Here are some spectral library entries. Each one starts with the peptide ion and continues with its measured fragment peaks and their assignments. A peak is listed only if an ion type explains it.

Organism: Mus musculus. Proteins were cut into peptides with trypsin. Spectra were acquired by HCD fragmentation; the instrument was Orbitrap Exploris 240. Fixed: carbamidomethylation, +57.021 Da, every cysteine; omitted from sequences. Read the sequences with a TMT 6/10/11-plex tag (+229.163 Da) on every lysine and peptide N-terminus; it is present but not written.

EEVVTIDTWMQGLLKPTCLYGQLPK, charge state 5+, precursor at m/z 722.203
	136.076 : 16 <immonium Y>
	159.091 : 37 <immonium W>
	186.087 : 6 <int(QG)>
	230.169 : 18 <tag ion>
	237.167 : 16 <y2++>
	260.139 : 2 <int(TW-CO)>
	288.134 : 2 <int(TW)>
	317.127 : 3 <int(MQG)>
	330.166 : 4 <int(TID)>
	341.127 : 4 <int(PTC-H2O)>
	349.150 : 3 <int(YGQ)>
	359.138 : 7 <int(PTC)>
	376.275 : 16 <y1+>
	471.349 : 4 <int(LK)>
	472.221 : 4 <int(PTCL)>
	473.328 : 100 <y2+>
	488.255 : 7 <b2+>
	584.434 : 3 <int(LLK)>
	586.412 : 8 <y3+>
	587.324 : 17 <b3+>
	635.285 : 3 <int(PTCLY)>
	641.454 : 12 <int(GLLK)>
	686.391 : 24 <b4+>
	754.464 : 2 <y5-NH3+>
	769.429 : 13 <b5-H2O+>
	771.491 : 7 <y5+>
	787.440 : 21 <b5+>
	882.518 : 5 <b6-H2O+>
	934.556 : 5 <y6+>
	1015.549 : 12 <b7+>
	1098.585 : 12 <b8-H2O+>
	1101.611 : 5 <b15++>
	1116.598 : 13 <b8+>
	1284.662 : 2 <b9-H2O+>
	1290.707 : 2 <y9-H2O+>
	1405.770 : 2 <y10+>
Reliability: 0.99

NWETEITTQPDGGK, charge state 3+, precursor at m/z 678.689
	175.108 : 4 <int(TT-CO)>
	185.092 : 15 <int(PD-CO)>
	197.128 : 4 <int(IT-H2O)>
	203.102 : 5 <int(TT)>
	213.087 : 9 <int(PD)>
	215.139 : 5 <int(IT)>
	230.113 : 7 <int(TQ)>
	230.170 : 29 <tag ion>
	231.097 : 5 <int(ET)>
	342.697 : 3 <y5-H2O++>
	344.213 : 9 <b1+>
	351.703 : 14 <y5++>
	376.275 : 13 <y1+>
	406.726 : 5 <y6-H2O++>
	433.297 : 9 <y2+>
	490.318 : 53 <y3+>
	502.298 : 3 <a2+>
	530.292 : 11 <b2+>
	587.336 : 3 <y4-H2O+>
	605.345 : 33 <y4+>
	631.340 : 3 <a3+>
	659.334 : 27 <b3+>
	684.387 : 3 <y5-H2O+>
	702.397 : 100 <y5+>
	732.388 : 3 <a4+>
	742.371 : 15 <b4-H2O+>
	760.382 : 25 <b4+>
	813.430 : 9 <y6-NH3+>
	830.459 : 2 <y6+>
	861.430 : 15 <a5+>
	871.412 : 7 <b5-H2O+>
	889.424 : 95 <b5+>
	931.504 : 3 <y7+>
	974.514 : 6 <a6+>
	1002.509 : 22 <b6+>
	1085.546 : 7 <b7-H2O+>
	1103.555 : 5 <b7+>
	1186.592 : 4 <b8-H2O+>
Reliability: 0.99